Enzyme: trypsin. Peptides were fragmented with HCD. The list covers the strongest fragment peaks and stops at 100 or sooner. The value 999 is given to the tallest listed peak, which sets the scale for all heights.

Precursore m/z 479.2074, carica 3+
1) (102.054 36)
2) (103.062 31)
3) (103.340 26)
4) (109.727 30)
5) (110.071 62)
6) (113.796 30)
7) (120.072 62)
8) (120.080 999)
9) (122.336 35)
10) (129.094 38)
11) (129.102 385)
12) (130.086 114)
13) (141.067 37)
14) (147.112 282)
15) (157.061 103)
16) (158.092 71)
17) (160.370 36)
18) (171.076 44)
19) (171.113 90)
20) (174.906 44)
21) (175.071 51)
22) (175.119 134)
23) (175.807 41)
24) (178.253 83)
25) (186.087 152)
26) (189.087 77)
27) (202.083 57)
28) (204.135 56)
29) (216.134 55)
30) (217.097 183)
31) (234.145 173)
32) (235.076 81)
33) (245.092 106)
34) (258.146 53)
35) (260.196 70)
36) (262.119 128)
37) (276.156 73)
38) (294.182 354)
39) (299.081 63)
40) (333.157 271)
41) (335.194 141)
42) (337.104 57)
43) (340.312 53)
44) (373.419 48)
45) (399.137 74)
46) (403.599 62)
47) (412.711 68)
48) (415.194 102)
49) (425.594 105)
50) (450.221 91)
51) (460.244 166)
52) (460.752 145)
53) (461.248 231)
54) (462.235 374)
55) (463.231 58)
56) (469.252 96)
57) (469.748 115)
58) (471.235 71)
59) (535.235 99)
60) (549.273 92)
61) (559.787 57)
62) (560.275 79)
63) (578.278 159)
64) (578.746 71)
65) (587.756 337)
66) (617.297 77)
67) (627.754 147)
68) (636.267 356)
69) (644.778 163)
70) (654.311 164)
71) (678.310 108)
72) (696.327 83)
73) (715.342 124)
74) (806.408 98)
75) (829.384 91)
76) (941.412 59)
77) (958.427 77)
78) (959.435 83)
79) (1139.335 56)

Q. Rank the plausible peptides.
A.
1. FNSEENHQDTSK (firm)

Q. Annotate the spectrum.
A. y1 at 147.11, y2 at 234.15, y3 at 335.19, y4 at 450.22, y5 at 578.28, y6 at 715.34, y7 at 829.38, y7^2 at 415.19, y8 at 958.43, y10^2 at 587.76, y11^2 at 644.78, b2 at 262.12, y1-H2O at 129.10, y1-NH3 at 130.09, y2-H2O at 216.13, y4-NH3^2 at 217.10, y5-H2O at 560.28, y8-NH3 at 941.41, y9-H2O^2 at 535.24, y10-H2O^2 at 578.75, y11-NH3^2 at 636.27, b2-NH3 at 245.09, int. TS-H2O at 171.08, int. TS at 189.09, int. NS at 202.08, immonium E at 102.05, immonium H at 110.07, immonium F at 120.08, y8 iso1 at 959.44

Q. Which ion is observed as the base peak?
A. The signal at m/z 120.080 is annotated immonium F: the immonium ion of phenylalanine.

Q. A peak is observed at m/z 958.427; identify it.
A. m/z 958.427 is labelled y8, which refers to the last 8 residues (ENHQDTSK), charge 1+.

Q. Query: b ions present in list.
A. b2.

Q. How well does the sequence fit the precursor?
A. The calculated m/z is 479.2077, so the error is -0.5 ppm.